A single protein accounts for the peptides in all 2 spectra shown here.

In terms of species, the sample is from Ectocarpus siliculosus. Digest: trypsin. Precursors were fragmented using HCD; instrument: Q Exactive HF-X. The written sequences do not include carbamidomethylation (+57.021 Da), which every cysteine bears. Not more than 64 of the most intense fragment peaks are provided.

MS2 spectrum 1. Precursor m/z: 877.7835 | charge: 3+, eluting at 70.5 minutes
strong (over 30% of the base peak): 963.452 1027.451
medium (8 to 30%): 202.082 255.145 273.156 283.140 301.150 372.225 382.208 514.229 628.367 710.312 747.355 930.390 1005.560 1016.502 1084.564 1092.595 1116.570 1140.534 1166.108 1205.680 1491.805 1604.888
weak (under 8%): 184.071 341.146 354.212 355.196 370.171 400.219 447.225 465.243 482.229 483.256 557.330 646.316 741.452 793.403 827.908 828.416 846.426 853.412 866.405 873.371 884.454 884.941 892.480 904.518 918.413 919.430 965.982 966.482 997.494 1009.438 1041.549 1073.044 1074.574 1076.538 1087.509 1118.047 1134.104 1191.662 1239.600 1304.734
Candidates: {"GGSVVSLTYIASEKVIPGYGGGM(+15.99)SSAK": 0.99}
Matched peaks: 710.312 (y8), 873.371 (y9 +Y), 930.390 (y10 +G), 1027.451 (y11 +P), 514.229 (y11^2), 1140.534 (y12 +I), 1239.600 (y13 +V), 827.908 (y17^2), 884.454 (y18^2 +I), 965.982 (y19^2 +Y), 1016.502 (y20^2 +T), 1073.044 (y21^2 +L), 1116.570 (y22^2 +S), 1166.108 (y23^2 +V), 202.082 (b3 +GGS), 301.150 (b4 +V), 400.219 (b5 +V), 1491.805 (b15), 1604.888 (b16 +I), 646.316 (y8-CH4SO), 866.405 (y10-CH4SO), 963.452 (y11-CH4SO), 1009.438 (y11-H2O), 482.229 (y11-CH4SO^2), 1076.538 (y12-CH4SO), 1084.564 (y22-CH4SO^2), 1134.104 (y23-CH4SO^2), 184.071 (b3-H2O), 283.140 (b4-H2O), 382.208 (b5-H2O), 273.156 (a4), 372.225 (a5), 828.416 (y17^2 13C), 966.482 (y19^2 13C)

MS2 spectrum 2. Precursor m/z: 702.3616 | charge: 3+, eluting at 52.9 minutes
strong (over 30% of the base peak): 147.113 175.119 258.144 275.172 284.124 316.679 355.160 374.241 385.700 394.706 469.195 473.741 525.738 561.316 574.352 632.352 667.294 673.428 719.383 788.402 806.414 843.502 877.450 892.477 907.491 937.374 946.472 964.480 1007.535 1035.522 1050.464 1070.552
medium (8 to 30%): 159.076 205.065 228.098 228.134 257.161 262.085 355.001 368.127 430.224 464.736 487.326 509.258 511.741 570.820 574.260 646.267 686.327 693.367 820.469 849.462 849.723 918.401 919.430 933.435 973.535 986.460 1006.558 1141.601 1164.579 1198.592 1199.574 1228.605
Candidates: {"RGYLAASSASAYSM(+15.99)VSLVQK": 0.99}
Matched peaks: 147.113 (y1 +K), 275.172 (y2 +Q), 374.241 (y3 +V), 487.326 (y4 +L), 574.352 (y5 +S), 673.428 (y6 +V), 820.469 (y7 +M(+15.99)), 907.491 (y8 +S), 1070.552 (y9 +Y), 1141.601 (y10 +A), 1228.605 (y11 +S), 946.472 (y18^2), 561.316 (b5), 632.352 (b6 +A), 316.679 (b6^2), 719.383 (b7 +S), 806.414 (b8 +S), 877.450 (b9 +A), 964.480 (b10 +S), 1035.522 (b11 +A), 1198.592 (b12 +Y), 257.161 (y2-H2O), 258.144 (y2-NH3), 1006.558 (y9-CH4SO), 788.402 (b8-H2O), 394.706 (b8-H2O^2), 430.224 (b9-H2O^2), 473.741 (b10-H2O^2), 509.258 (b11-H2O^2), 849.462 (a9), 159.076 (int(AS)), 228.134 (int(VQ))

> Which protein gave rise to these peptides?
Enoyl-(Acyl carrier protein) reductase (Esi_0036_0144, D8LLF7).

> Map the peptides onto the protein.
RGYLAASSASAYSMVSLVQK (198-217), GGSVVSLTYIASEKVIPGYGGGMSSAK (225-251).

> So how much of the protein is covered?
Covered: 47 of 362 residues = 13%.